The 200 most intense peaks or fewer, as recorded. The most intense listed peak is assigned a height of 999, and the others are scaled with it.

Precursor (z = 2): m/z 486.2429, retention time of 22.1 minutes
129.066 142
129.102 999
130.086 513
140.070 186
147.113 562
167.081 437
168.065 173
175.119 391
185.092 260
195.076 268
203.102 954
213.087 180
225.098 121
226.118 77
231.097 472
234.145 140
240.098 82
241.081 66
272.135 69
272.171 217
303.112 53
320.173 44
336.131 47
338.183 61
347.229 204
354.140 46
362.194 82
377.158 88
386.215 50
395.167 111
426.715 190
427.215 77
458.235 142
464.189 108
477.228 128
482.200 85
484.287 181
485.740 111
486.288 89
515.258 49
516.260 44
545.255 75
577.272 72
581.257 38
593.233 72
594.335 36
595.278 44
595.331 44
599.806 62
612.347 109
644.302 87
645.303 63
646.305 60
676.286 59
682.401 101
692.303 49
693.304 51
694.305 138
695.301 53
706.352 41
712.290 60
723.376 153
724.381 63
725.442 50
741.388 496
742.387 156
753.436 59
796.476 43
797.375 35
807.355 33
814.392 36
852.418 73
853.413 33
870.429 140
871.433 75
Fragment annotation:
129.102	y1-H2O
130.086	y1-NH3
147.113	y1
203.102	a2
213.087	b2-H2O
225.098	internal HS
231.097	b2
320.173	internal HSL-H2O
338.183	internal HSL
347.229	y3
362.194	y6-H2O^2
377.158	internal EQH-H2O
395.167	internal EQH
426.715	y7-H2O^2
427.215	y7-H2O^2 isotope
482.200	internal EQHS
484.287	y4
594.335	y5-H2O
612.347	y5
712.290	b6
723.376	y6-H2O
724.381	y6-H2O isotope
741.388	y6
742.387	y6 isotope
807.355	b7-H2O
852.418	y7-H2O
870.429	y7
871.433	y7 isotope
Best candidate: TEEQHSLK, probability 0.99
Mods: none; Elemental formula: C40H66N12O16; Calculated monoisotopic mass: 970.4720 Da; Explained intensity: 57%; Cleavages seen: 7 of 7; Species: Homo sapiens; Specificity: one end was not made by the enzyme

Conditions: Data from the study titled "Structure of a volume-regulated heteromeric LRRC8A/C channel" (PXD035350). Species listed for the study: Homo sapiens and Mus musculus. Enzymatic digestion was performed using trypsin. The instrument was Orbitrap Exploris 480.